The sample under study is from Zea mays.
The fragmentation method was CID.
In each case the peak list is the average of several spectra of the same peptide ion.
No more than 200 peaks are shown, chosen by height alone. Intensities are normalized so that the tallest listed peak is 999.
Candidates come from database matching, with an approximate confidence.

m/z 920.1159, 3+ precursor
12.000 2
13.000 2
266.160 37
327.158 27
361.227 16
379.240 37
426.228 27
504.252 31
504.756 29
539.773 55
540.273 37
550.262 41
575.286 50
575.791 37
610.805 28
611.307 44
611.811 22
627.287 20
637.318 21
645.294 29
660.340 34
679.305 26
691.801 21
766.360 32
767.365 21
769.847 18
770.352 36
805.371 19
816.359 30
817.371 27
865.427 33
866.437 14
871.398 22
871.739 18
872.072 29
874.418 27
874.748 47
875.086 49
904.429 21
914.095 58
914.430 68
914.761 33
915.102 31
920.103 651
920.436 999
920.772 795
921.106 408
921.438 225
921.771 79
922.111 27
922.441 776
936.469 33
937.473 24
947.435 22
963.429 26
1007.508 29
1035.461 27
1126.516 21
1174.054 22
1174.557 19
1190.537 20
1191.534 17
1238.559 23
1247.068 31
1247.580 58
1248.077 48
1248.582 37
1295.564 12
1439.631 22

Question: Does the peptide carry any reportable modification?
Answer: No modifications to list.

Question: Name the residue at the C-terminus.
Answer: K (lysine).

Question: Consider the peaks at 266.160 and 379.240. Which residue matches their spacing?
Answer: The match is leucine or isoleucine (L/I): gap 113.080, residue mass 113.084.

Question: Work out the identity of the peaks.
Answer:
  550.262 y4
  679.305 y5 +E
  816.359 y6 +H
  963.429 y7 +F
  1238.559 y10 +GFA
  1295.564 y11 +G
  691.801 y12(2+) +S
  1439.631 y13 +G
  769.847 y14(2+) +V
  805.371 y15(2+) +A
  947.435 y19(2+)
  1190.537 y23(2+)
  1247.068 y24(2+) +I
  874.418 y25(3+) +K
  266.160 b2 +HK
  379.240 b3 +I
  637.318 b5 +EE
  766.360 b6 +E
  865.427 b7 +V
  936.469 b8 +A
  1007.508 b9 +A
  504.252 b9(2+)
  539.773 b10(2+) +A
  575.286 b11(2+) +A
  610.805 b12(2+) +A
  660.340 b13(2+) +V
  361.227 b3-H2O
  914.095 p-H2O(3+)
  920.103 p(3+)
  504.756 b9(2+) iso1
  540.273 b10(2+) iso1
  575.791 b11(2+) iso1
  767.365 b6 iso1
  817.371 y6 iso1
  866.437 b7 iso1
  874.748 y25(3+) iso1
  875.086 y25(3+) iso2
  914.430 p-H2O(3+) iso1
  914.761 p-H2O(3+) iso2
  915.102 p-H2O(3+) iso3
  920.436 p(3+) iso1
  920.772 p(3+) iso2
  921.106 p(3+) iso3
  937.473 b8 iso1
  1247.580 y24(2+) iso1
  1248.077 y24(2+) iso2
  1248.582 y24(2+) iso3

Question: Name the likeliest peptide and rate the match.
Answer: HKIEEEVAAAAAVGSGGFAFHEHHEK, 99%